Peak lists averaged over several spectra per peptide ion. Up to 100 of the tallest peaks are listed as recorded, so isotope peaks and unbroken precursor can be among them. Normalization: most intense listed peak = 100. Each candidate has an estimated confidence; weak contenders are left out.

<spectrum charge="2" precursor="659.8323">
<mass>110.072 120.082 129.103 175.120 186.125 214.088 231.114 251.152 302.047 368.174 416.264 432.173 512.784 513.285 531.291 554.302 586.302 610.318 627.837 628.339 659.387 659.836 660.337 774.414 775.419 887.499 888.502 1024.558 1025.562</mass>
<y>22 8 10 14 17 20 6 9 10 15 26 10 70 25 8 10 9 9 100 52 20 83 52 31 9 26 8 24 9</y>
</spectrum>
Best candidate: FM(+15.99)HLDKDGAIR [very strong, 99%]
Modified residues: oxidation on M2
Monoisotopic mass: 1317.6500 Da
Explained intensity: 88%
Protein: Phosphoglucomutase (pgm, P36938)
Protein positions: 268-278
Species: Escherichia coli
Peak annotations: imm. H at 110.072; imm. F at 120.082; y1 at 175.120; b2-CH4SO at 231.114; internal HL at 251.152; b3-CH4SO at 368.174; y4 at 416.264; b3 at 432.173; y9²⁺ at 512.784; y9²⁺ iso1 at 513.285; y5 at 531.291; y10-CH4SO²⁺ at 554.302; y10²⁺ at 586.302; p-CH4SO²⁺ at 627.837; p-CH4SO²⁺ iso1 at 628.339; p²⁺ at 659.836; p²⁺ iso1 at 660.337; y7 at 774.414; y7 iso1 at 775.419; y8 at 887.499; y8 iso1 at 888.502; y9 at 1024.558; y9 iso1 at 1025.562

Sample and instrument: Sampled organism(s): Escherichia coli. Dissociation method: HCD.